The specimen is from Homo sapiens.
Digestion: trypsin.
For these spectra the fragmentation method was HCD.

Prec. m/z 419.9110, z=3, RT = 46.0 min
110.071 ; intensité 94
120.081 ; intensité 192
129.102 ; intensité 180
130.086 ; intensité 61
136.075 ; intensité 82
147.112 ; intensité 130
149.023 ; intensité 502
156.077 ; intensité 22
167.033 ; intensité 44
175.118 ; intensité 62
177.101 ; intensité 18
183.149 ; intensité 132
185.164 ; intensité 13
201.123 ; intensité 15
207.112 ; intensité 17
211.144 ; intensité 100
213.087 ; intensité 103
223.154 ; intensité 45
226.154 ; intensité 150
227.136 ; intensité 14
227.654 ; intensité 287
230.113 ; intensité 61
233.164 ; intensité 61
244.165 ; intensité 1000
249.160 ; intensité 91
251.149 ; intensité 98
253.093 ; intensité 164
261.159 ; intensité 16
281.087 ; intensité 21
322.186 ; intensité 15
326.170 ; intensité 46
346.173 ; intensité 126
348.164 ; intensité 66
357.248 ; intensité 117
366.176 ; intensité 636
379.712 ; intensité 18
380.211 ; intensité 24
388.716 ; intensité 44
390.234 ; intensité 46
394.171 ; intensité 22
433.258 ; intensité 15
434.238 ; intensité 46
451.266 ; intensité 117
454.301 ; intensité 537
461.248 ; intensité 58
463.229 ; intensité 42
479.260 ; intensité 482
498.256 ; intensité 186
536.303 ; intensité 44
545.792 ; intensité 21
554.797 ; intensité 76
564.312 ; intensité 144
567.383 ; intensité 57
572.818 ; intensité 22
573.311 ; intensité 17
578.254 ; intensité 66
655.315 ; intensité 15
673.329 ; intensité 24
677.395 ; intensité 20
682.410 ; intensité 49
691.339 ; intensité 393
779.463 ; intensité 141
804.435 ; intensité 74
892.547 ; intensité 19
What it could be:
1. IDHIPDLPLPK [99%]
Precursor mass error: -1.4 ppm | Cleavages seen: 9 of 10 | Order not shown by the fragments: D2-H3
Peak annotations:
110.071 Imm-H
129.102 y1-H2O
130.086 y1-NH3
147.112 y1
183.149 int. IP-CO
201.123 a2
211.144 int. IP
213.087 int. PD
223.154 int. HI-CO
226.154 y2-H2O
227.136 y2-NH3
227.654 y4++
244.165 y2
251.149 int. HI
253.093 int. DH
326.170 int. IPD
346.173 b6++
348.164 b3-H2O
357.248 y3
366.176 b3
390.234 y7++
451.266 a4
454.301 y4
461.248 b4-H2O
463.229 int. DHIP
479.260 b4
536.303 int. PDLPL
564.312 y10-NH3++
567.383 y5
572.818 y10++
673.329 b6-H2O
682.410 y6
691.339 b6
779.463 y7
892.547 y8